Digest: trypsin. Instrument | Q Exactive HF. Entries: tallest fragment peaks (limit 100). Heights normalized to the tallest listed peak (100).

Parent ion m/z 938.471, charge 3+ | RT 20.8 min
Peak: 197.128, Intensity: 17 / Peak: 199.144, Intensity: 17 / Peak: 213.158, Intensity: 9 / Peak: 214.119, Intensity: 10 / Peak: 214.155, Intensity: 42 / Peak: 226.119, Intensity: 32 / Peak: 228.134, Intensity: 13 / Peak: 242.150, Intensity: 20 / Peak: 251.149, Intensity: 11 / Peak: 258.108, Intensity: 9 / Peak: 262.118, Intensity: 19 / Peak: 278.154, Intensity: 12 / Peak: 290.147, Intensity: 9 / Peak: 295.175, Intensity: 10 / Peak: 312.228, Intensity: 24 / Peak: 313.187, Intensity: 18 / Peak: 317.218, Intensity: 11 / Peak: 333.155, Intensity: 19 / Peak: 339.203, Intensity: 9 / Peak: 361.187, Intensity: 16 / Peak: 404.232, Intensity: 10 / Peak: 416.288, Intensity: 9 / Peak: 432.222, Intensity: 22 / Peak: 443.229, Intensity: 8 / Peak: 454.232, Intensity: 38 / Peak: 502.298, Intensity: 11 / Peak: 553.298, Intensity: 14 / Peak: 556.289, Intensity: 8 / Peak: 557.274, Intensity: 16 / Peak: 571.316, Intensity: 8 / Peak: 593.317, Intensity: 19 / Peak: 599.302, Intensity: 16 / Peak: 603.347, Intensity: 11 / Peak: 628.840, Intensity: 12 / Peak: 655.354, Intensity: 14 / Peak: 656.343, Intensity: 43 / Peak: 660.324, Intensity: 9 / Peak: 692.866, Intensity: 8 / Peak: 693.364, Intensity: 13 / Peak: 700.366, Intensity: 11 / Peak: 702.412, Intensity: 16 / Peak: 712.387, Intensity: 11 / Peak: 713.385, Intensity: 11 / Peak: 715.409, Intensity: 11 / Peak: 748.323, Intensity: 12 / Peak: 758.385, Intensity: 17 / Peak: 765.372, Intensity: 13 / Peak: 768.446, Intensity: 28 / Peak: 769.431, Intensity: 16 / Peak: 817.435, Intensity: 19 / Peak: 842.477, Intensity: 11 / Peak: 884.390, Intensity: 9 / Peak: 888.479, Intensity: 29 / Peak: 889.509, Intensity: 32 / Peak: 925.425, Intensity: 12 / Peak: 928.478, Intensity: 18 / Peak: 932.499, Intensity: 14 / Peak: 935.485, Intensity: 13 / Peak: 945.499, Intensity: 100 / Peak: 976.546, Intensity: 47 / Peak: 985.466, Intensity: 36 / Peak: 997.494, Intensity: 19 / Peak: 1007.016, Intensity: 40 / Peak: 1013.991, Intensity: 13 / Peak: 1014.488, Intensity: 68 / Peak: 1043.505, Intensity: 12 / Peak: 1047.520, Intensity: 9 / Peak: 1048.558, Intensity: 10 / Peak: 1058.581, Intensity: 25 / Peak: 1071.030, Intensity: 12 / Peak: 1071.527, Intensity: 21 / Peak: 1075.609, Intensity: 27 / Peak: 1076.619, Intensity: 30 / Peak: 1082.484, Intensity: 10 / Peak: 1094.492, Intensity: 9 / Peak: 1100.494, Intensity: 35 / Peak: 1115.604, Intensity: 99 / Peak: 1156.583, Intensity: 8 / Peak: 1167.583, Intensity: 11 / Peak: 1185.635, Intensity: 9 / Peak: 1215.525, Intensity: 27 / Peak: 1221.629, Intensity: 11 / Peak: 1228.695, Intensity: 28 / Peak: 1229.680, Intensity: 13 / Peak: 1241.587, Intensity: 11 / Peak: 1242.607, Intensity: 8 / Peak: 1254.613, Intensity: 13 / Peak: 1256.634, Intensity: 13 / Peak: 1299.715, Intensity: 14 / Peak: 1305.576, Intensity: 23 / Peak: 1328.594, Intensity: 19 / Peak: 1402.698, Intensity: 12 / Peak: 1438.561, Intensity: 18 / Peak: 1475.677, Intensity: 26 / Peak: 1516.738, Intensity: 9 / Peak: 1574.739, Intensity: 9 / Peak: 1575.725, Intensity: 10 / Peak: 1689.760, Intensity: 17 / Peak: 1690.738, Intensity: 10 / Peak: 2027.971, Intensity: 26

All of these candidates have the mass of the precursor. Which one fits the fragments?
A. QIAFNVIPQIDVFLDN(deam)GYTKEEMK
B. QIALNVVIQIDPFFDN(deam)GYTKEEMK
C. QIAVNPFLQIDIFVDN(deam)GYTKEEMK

The answer is A, QIAFNVIPQIDVFLDN(deam)GYTKEEMK.

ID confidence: 99%
What each peak is: 214.16 [a2]; 242.15 [b2]; 278.15 [y2]; 295.18 [b3-H2O]; 313.19 [b3]; 333.16 [int AFN]; 339.20 [int IPQ]; 361.19 [int FNV]; 432.22 [int AFNV]; 443.23 [b4-NH3]; 454.23 [int PQID]; 553.30 [int PQIDV]; 556.29 [b5-H2O]; 557.27 [b5-NH3]; 655.35 [b6-H2O]; 656.34 [b6-NH3]; 700.37 [int PQIDVF]; 765.37 [y6]; 768.45 [b7-H2O]; 769.43 [b7-NH3]; 985.47 [y8]; 1014.49 [y17++]; 1071.03 [y18++]; 1071.53 [y18++ M+1]; 1082.48 [y9-H2O]; 1100.49 [y9]; 1215.53 [y10]; 1242.61 [y21-NH3++]; 1328.59 [y11]; 1475.68 [y12]; 1574.74 [y13]; 1689.76 [y14]; 2027.97 [y17]